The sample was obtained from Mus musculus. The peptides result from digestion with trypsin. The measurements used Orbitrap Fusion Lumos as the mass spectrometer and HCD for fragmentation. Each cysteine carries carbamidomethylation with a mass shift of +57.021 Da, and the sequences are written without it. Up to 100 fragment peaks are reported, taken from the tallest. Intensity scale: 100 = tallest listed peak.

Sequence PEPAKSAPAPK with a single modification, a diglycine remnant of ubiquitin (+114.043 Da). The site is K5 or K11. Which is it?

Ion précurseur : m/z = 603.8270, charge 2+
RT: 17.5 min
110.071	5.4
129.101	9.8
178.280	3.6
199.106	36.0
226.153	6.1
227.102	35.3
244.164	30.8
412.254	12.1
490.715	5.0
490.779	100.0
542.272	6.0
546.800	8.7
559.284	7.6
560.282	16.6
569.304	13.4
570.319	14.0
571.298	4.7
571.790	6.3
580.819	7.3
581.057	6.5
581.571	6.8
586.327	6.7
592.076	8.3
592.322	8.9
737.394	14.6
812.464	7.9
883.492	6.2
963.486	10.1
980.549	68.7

K5 bears the modification, and the peptide is PEPAK[+114.0429]SAPAPK. A modification at K5 accounts for y2 at 244.164, y4 at 412.254 and y6 at 570.319, whereas one at K11 does not.

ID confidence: 99%
Assigned peaks: 244.164 = y2 | 412.254 = y4 | 570.319 = y6 | 812.464 = y7 | 883.492 = y8 | 980.549 = y9 | 490.779 = y9++ | 227.102 = b2 | 963.486 = b9 | 129.101 = y1-H2O | 226.153 = y2-H2O | 199.106 = a2 | 569.304 = internal PAK[+114.0429]SA